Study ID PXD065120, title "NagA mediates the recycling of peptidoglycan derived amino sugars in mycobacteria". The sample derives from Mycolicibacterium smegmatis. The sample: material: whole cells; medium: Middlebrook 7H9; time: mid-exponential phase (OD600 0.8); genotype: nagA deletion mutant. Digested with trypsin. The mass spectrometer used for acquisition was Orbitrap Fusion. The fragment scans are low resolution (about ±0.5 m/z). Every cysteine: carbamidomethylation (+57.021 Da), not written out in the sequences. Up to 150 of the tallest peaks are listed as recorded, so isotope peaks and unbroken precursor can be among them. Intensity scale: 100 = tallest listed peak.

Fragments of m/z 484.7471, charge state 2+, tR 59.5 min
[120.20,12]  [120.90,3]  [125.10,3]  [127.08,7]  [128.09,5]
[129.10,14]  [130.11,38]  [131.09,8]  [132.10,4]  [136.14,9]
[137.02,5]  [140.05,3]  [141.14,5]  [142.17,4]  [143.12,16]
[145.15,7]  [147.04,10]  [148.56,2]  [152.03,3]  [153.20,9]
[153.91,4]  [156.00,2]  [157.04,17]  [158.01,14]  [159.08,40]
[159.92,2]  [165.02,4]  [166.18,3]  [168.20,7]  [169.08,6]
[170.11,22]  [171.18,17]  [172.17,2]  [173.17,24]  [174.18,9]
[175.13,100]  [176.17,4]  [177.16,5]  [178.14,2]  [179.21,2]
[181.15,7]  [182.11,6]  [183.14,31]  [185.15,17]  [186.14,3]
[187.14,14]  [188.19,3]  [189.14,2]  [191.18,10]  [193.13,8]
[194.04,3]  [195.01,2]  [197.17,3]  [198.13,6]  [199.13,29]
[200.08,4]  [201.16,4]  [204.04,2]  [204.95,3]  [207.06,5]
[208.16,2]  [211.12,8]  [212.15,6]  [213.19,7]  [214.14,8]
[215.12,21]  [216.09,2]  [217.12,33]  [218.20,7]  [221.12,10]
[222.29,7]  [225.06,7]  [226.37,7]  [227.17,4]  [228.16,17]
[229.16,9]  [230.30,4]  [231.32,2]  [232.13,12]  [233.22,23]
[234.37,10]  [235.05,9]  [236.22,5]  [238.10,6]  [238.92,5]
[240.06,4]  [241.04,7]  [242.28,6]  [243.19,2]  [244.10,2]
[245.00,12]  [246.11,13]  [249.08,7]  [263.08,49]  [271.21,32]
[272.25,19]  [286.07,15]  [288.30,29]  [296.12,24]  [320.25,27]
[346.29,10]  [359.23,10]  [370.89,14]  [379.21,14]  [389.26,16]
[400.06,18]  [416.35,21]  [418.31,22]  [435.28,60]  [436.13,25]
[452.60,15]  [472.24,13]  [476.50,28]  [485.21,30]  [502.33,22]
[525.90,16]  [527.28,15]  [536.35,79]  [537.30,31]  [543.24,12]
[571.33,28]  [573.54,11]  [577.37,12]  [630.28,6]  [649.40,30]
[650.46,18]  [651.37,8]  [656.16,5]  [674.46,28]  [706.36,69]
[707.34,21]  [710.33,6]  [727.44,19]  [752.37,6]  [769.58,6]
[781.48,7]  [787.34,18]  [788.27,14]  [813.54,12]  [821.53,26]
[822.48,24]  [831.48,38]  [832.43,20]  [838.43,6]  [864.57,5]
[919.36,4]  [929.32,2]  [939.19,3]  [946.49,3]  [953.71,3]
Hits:
  M(+15.99)DGLTFLR, probability 0.99
Chemical formula: C42H69N11O13S | Monoisotopic mass: 967.4797 Da | Cleavages seen: 7 of 7 | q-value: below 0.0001 | Organism: Mycolicibacterium smegmatis | Observed mass: 967.480 Da
Ion assignments:
- y1, 175.13
- y4, 536.35
- y6, 706.36
- y3, 435.28
- b2, 263.08
- y2-NH3, 271.21
- y4 isotope, 537.30
- y5, 649.40
- y2, 288.30
- b3, 320.25
- y7, 821.53
- y6 isotope, 707.34
- b2-H2O, 245.00
- a2, 235.05